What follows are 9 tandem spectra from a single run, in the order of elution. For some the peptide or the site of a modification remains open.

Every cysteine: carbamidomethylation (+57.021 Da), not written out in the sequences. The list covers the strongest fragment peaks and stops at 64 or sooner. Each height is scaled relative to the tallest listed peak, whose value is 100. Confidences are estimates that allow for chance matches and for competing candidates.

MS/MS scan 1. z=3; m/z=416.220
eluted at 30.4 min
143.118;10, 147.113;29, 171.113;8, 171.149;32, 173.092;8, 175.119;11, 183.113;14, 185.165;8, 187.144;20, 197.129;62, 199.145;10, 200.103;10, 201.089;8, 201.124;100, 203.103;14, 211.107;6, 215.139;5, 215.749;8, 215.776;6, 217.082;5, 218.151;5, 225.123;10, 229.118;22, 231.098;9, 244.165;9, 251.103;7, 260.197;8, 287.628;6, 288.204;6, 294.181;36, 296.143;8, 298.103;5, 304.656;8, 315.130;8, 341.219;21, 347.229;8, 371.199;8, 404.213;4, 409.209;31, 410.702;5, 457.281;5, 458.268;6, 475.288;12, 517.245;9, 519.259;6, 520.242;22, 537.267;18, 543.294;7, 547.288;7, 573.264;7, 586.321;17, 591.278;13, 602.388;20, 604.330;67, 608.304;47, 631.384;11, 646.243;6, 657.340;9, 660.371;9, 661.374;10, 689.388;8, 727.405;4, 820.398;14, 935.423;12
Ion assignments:
147.11 y1 +K
543.29 y5
657.34 y6 +N
820.40 y7 +Y
410.70 y7 2+
935.42 y8 +D
199.15 b2 +VV
171.15 a2
Possible peptides:
- VVLDYNTAHSK (0.90)

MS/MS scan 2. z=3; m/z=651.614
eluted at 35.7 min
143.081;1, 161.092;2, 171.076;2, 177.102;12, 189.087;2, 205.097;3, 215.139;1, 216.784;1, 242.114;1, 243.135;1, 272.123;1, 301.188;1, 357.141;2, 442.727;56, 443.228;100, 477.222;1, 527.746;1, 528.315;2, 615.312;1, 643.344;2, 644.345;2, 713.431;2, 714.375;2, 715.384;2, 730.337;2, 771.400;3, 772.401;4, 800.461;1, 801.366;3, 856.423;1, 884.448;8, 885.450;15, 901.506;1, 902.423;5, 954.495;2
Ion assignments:
954.50 y9
Possible peptides:
- HDEDIDNCPLQEGPEGK (0.60)
- something unlisted (0.40)

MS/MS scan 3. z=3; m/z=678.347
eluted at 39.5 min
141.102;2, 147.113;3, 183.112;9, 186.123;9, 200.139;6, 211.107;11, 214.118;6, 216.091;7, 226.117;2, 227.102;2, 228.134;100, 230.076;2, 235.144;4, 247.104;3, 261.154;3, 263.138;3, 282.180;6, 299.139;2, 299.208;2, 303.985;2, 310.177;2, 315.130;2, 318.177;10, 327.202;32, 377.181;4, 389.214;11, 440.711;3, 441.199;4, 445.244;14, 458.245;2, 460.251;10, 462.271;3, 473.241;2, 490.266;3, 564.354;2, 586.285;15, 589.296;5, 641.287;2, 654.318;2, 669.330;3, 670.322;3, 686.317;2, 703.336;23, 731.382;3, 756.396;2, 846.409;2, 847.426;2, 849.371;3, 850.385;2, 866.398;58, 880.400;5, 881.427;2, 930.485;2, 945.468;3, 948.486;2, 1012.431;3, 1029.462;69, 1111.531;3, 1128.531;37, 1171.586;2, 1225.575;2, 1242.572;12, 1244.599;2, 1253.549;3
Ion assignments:
263.14 y5 2+
654.32 y6 +E
880.40 y8 +PE
440.71 y8 2+
228.13 b4-H2O 2+
930.49 b18-H2O 2+
Possible peptides:
- KTDKPAAELQAPEEVAQAH (0.50)
- something unlisted (0.50)
Apparently also in the isolation window: INVYYNEAAGNK, 2+, precursor 678.33. Ions: y1 147.11, y2 261.15, y3 318.18, b3 327.20, y4 389.21, y5 460.25, b4 490.27, y6 589.30, y7 703.34, y8 866.40, y9 1029.46, y10 1128.53, y11 1242.57

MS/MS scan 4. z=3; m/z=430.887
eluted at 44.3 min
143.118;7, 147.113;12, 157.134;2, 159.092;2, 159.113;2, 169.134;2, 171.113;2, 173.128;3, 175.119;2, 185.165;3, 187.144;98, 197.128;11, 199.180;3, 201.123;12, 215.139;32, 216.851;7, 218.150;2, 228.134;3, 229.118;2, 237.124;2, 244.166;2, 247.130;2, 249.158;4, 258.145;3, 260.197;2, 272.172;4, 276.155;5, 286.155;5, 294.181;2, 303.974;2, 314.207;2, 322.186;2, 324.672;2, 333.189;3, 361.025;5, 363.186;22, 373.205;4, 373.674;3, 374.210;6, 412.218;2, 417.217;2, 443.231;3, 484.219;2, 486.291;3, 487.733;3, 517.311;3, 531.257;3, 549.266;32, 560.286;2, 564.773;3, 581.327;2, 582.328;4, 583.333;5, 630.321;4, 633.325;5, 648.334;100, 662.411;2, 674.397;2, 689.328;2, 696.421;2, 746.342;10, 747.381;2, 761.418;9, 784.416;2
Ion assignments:
147.11 y1 +K
333.19 y2 +W
583.33 y4 +HI
443.23 y7 2+ +TSN
215.14 a2
159.09 immonium W
Possible peptides:
- EIYTSNHIWK (0.90)

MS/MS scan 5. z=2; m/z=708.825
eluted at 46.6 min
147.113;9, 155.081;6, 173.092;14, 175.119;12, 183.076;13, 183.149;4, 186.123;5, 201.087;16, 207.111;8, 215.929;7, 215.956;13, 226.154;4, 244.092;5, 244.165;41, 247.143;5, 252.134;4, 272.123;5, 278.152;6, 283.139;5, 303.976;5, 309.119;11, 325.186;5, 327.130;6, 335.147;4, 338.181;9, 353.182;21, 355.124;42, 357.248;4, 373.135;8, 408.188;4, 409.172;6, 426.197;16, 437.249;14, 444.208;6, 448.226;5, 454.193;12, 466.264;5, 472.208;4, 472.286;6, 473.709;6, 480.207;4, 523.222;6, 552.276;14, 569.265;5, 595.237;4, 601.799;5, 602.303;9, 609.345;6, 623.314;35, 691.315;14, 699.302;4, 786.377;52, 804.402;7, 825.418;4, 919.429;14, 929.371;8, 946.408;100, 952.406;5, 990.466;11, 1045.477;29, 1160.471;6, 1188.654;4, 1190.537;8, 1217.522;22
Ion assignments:
175.12 y1 +R
335.15 y2 +C
448.23 y3 +L
691.32 y5 +NE
804.40 y6 +I
919.43 y7 +D
990.47 y8 +A
1190.54 y10 +AE
409.17 b4-H2O
480.21 b5-H2O
595.24 b6-H2O
Possible peptides:
- EPAEADINELCR (0.90)
Apparently also in the isolation window: EAGDVCYADVYR, 2+, precursor 709.31. Ions: b2 201.09, y2 338.18, b4 373.14, y3 437.25, y4 552.28, y5 623.31, y6 786.38, y7 946.41, y8 1045.48, y10 1217.52

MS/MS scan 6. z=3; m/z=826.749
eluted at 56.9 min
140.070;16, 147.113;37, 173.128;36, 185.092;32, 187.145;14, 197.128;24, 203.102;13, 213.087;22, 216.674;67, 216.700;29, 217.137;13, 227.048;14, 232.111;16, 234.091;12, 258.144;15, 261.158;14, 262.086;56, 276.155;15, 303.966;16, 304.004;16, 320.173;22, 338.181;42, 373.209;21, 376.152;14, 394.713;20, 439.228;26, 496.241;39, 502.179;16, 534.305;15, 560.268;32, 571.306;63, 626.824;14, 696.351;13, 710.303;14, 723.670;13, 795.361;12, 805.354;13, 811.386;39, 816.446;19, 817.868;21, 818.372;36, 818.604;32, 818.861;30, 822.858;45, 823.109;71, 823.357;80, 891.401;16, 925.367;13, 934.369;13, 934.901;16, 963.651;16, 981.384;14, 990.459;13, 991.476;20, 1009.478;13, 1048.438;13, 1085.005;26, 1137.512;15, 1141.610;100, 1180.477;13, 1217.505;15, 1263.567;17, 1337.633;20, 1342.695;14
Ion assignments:
147.11 y1 +K
276.16 y2 +E
373.21 y3 +P
816.45 y7
1141.61 y10 +PDI
571.31 y10 2+
1085.01 y20 2+
197.13 b2 +VP
696.35 b7
811.39 b8 +D
1009.48 b10 +PT
1337.63 b13 +QAE
258.14 y2-H2O
626.82 y11-H2O 2+
991.48 b10-H2O
502.18 internal PSSDD
Possible peptides:
- VPLPSSDDPTQAEPDISVEKPEK (0.90)

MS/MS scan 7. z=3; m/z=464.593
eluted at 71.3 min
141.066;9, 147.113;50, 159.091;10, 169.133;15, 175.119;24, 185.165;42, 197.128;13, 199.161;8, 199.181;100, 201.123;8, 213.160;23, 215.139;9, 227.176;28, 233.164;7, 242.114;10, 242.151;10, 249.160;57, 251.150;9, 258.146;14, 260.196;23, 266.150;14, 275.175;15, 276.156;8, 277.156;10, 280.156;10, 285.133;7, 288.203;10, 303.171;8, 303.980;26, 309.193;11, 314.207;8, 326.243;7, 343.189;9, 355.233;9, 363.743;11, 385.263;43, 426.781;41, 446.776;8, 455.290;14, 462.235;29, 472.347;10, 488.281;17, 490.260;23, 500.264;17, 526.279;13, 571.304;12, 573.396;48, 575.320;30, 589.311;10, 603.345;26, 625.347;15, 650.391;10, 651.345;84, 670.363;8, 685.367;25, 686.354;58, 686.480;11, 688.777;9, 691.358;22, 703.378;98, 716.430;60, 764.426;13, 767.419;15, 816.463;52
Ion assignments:
175.12 y1 +R
500.26 y4 +PPM
571.30 y5 +A
670.36 y6 +V
767.42 y7 +P
251.15 b2 +HL
526.28 b4 +QF
625.35 b5 +V
Possible peptides:
- HLQFVPVAPPMR (0.90)

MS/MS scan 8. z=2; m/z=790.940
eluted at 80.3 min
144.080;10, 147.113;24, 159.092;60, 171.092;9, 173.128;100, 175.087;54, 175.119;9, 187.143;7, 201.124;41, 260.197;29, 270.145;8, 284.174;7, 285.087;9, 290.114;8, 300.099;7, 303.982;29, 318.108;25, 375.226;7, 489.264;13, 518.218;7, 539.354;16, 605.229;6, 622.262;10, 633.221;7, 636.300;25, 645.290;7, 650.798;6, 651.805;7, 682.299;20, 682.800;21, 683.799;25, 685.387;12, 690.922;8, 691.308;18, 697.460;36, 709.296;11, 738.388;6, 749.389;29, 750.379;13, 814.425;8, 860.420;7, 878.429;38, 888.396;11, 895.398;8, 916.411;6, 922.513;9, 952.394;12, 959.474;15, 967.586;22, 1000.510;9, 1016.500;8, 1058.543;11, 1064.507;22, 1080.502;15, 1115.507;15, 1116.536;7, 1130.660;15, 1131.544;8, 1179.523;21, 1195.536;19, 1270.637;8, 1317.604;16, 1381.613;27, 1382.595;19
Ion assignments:
147.11 y1 +K
697.46 y6
967.59 y9 +GNV
1130.66 y10 +Y
201.12 b2 +LS
270.15 b3-H2O
173.13 a2
Possible peptides:
- LSSYYGNVPLIQVK (0.90)

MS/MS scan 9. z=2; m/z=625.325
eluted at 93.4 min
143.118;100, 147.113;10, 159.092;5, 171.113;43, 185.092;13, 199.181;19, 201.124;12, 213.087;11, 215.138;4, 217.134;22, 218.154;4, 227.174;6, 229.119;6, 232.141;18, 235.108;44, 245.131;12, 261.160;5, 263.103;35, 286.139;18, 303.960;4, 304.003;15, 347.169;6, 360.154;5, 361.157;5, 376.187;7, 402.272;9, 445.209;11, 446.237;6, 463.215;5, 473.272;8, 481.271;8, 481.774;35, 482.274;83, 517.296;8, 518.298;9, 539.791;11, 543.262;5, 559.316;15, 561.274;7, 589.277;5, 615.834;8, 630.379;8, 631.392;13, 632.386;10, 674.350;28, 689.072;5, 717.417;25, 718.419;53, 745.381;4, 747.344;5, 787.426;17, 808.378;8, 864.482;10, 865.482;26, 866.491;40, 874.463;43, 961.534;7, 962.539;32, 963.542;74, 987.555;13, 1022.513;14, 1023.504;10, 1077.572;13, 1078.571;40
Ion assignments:
232.14 y2 +GR
347.17 y3 +D
446.24 y4 +V
559.32 y5 +L
674.35 y6 +D
787.43 y7 +I
874.46 y8 +S
987.56 y9 +L
263.10 b2 +DF
376.19 b3 +L
463.22 b4 +S
445.21 b4-H2O
235.11 a2
Possible peptides:
- DFLSIDLVDGR (0.99)
Apparently also in the isolation window: GIDPFSLDALAK, 2+, precursor 623.84. Ions: y1 147.11, b2 171.11, b3 286.14, y4 402.27, y5 517.30, y6 630.38, y7 717.42, y8 864.48, y9 961.53

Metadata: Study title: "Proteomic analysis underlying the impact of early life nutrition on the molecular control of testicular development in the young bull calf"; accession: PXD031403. Material from Bos taurus was analysed. The protein sample was treated with trypsin for digestion. MS instrument: Q Exactive | fragmentation: HCD.